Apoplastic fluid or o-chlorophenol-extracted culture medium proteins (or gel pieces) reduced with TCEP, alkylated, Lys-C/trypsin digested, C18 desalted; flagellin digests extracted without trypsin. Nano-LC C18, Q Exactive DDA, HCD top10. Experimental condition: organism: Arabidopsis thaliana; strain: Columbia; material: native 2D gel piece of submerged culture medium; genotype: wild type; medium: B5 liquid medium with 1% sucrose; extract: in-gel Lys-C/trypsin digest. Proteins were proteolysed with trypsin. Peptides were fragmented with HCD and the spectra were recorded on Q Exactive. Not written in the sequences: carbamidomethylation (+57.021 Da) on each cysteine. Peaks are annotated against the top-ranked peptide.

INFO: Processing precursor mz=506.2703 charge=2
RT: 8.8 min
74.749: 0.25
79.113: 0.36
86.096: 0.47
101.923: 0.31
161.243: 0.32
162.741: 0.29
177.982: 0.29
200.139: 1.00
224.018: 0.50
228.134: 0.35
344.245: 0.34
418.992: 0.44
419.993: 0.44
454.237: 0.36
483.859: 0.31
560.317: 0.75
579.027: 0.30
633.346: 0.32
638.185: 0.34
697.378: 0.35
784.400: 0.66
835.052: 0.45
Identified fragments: 200.139: a2+ | 560.317: y6+ | 784.400: y8+ | 86.096: Imm-L/I | 228.134: b2+ | 697.378: y7+
Assignment: NISHGGGLTR - probable
PTMs: none
Chemical formula: C41H70N16O14
Error: +0.3 ppm
Intensity explained: 39%
Neutral mass: 1010.526 Da
Order not fixed by the main ion series: N1-I2, G5-R10